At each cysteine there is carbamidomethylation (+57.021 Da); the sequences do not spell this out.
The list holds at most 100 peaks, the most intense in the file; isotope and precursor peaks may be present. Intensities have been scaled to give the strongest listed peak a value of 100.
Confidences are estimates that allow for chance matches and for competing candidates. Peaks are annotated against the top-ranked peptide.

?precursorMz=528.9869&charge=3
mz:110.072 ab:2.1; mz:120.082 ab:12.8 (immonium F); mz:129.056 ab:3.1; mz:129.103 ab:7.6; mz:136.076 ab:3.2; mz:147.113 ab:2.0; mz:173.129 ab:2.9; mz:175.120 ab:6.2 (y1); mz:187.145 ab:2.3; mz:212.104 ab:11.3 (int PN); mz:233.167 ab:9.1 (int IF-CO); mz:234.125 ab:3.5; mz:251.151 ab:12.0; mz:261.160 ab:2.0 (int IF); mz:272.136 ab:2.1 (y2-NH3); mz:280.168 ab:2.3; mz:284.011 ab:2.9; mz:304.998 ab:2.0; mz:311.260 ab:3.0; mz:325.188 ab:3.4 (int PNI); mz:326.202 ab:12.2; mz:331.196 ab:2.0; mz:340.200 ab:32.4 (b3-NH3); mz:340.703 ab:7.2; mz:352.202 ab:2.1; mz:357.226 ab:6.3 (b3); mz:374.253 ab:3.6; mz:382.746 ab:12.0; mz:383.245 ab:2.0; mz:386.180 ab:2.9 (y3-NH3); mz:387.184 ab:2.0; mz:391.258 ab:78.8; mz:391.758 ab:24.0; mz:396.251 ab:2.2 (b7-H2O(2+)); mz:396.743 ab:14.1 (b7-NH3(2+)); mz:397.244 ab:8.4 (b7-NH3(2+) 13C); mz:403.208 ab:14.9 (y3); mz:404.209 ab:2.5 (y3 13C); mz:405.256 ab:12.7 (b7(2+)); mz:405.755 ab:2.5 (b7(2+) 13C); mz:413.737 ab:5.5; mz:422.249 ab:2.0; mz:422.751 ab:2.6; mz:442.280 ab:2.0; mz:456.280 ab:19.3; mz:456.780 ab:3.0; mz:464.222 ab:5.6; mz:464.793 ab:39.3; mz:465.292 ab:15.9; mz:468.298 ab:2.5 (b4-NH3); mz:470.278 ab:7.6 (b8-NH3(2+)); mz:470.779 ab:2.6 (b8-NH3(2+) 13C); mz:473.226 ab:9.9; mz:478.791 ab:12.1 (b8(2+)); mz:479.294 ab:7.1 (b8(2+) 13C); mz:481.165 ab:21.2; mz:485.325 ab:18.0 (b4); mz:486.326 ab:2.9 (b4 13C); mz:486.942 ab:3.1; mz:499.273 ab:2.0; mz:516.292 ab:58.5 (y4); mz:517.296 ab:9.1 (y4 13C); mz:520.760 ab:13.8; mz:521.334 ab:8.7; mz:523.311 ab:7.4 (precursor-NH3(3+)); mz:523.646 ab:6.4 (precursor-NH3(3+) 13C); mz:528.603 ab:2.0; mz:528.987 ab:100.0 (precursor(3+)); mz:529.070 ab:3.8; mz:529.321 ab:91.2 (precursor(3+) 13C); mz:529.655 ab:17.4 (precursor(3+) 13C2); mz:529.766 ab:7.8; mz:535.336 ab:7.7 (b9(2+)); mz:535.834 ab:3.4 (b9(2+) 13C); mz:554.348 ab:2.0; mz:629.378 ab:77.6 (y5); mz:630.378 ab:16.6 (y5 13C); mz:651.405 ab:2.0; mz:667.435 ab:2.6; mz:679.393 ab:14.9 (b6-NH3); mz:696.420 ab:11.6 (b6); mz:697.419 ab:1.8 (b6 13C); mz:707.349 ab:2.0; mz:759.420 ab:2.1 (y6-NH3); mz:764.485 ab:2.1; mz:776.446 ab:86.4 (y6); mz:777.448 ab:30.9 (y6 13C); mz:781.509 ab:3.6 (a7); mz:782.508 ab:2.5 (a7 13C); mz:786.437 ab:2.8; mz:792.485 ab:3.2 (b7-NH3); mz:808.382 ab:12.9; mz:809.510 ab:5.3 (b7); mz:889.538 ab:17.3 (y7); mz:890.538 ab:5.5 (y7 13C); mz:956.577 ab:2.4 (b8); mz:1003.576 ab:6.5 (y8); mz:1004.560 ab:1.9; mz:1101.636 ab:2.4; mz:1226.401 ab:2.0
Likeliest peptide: RLSKPNIFILNNR (99%)
Monoisotopic mass: 1583.9260 Da
Error: +8.1 ppm
From protein: Mitofusin-1 (MFN1, Q8IWA4)
Position in protein: 226-238
Protein's organism: Homo sapiens
Observed mass: 1583.939 Da
Residues the ladder does not order: R1-S3

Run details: Sample organism: Homo sapiens. Dissociation method: HCD.